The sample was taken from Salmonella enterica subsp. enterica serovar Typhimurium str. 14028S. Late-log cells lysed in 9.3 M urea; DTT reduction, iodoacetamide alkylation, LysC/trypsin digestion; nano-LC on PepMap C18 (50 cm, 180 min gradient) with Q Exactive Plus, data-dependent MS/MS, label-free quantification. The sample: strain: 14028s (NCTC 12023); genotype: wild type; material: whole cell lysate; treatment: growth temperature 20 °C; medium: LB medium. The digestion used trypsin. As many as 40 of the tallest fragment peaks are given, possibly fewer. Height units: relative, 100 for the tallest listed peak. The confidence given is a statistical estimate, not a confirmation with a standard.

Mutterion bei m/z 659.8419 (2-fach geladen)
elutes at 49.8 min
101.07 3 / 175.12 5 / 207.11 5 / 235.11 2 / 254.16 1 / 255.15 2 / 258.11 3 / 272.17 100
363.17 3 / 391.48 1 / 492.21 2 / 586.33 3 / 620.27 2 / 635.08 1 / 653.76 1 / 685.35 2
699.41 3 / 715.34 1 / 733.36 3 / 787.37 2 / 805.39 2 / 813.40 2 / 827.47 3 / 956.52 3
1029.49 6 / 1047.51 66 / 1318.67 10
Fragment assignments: y_1 = 175.12, y_2 = 272.17, y_5 = 586.33, y_6 = 699.41, y_7 = 827.47, y_8 = 956.52, b_2 = 235.11, b_3 = 363.17, b_4 = 492.21, b_5 = 620.27, b_6 = 733.36, b_9 = 1047.51, y_2-H2O = 254.16, y_2-NH3 = 255.15, b_6-H2O = 715.34, b_7-NH3 = 787.37, b_9-H2O = 1029.49, a_2 = 207.11, p = 1318.67, internal-QE = 258.11, imm. Q = 101.07
Leading candidate: SFQEQLAKDPR
Probability correct: 99%
Modifications: none
Chemical formula: C57H91N17O19
Calculated monoisotopic mass: 1317.6677 Da
Mass error: +1.2 ppm
Share of listed intensity explained: 96%
Backbone bonds with an ion: 7 of 10
Measured neutral mass: 1317.669 Da
Residues the ladder does not order: S1-F2, A7-D9